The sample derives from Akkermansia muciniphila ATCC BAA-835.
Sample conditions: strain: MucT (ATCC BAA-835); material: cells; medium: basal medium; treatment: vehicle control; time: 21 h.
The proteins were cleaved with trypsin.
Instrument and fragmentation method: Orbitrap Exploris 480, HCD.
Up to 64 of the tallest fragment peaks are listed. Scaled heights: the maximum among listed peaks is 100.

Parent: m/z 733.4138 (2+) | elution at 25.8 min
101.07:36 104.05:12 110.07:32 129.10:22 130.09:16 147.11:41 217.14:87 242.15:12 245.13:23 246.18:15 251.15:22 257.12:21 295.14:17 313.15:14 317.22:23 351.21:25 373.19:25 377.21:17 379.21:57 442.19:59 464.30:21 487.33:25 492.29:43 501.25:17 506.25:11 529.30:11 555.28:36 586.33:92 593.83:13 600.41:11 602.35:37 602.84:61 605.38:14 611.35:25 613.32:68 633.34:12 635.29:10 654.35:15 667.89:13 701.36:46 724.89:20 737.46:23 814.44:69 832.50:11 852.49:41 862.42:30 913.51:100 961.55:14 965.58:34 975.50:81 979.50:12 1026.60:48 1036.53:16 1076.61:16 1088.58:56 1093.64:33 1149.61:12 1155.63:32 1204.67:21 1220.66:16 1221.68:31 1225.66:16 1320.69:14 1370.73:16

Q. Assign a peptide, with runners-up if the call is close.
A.
1. MIQQIDHIGIAVK (prob. 99%)

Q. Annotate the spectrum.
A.
imm. Q 101.07
imm. M 104.05
imm. H 110.07
y1-H2O 129.10
y1-NH3 130.09
y1 147.11
a2 217.14
int(GIA) 242.15
b2 245.13
y2 246.18
y3 317.22
b3 373.19
y5 487.33
b4 501.25
y6 600.41
y11-H2O++ 602.35
y11-NH3++ 602.84
y11++ 611.35
y12++ 667.89
parent-NH3++ 724.89
y7 737.46
y8 852.49
y9 965.58
b8 979.50
b9 1036.53
y10-NH3 1076.61
y10 1093.64
b10 1149.61
y11-NH3 1204.67
b11 1220.66
y11 1221.68

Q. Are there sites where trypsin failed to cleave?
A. It has none.

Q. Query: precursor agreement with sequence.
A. Theory gives m/z 733.4134; the error is then +0.5 ppm.

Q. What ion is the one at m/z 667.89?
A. The ion y12++ accounts for m/z 667.89: the last 12 residues (IQQIDHIGIAVK), charge 2+.